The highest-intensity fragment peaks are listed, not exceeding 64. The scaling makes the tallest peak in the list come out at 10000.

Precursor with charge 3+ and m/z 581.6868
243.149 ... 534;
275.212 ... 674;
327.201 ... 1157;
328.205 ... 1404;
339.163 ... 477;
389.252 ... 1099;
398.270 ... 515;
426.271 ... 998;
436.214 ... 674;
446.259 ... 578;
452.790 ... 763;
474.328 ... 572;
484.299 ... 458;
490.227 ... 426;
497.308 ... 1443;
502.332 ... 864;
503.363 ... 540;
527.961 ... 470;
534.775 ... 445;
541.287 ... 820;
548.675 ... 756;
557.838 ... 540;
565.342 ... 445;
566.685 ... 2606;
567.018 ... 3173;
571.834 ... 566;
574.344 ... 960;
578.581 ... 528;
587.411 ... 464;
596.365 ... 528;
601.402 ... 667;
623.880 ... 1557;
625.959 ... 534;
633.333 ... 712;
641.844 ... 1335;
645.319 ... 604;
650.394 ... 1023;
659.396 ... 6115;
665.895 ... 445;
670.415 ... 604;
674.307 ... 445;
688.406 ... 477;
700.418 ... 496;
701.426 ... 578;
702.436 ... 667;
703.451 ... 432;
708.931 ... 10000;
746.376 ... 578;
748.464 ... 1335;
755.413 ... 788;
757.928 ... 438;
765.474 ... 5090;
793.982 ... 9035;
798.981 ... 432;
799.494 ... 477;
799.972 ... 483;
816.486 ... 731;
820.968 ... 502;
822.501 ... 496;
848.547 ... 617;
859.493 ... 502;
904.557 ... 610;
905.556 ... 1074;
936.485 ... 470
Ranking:
1) (+57.02)-VGLVAVDKGVFVLNKK (0.70)
Ions assigned: 708.931 is y13^2, 793.982 is y15^2, 659.396 is y12^2, 765.474 is y14^2, 623.880 is y11^2, 497.308 is b5, 748.464 is y6, 327.201 is b3, 389.252 is y3, 650.394 is y12-H2O^2, 426.271 is b4, 574.344 is y10^2, 502.332 is y4, 452.790 is y8^2, 275.212 is y2, 601.402 is y5, 904.557 is y8, 571.834 is b11^2, 700.418 is y13-NH3^2, 565.342 is y10-H2O^2, 798.981 is b15^2

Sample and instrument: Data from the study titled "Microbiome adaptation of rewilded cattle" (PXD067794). The sample analysed here came from Bos taurus. Sample conditions: material: feces; setting: rewilded free-ranging herd, forest and coastal foraging; extract: microbial cell protein, in-gel tryptic digest. Protease used: trypsin. Acquired on timsTOF Pro.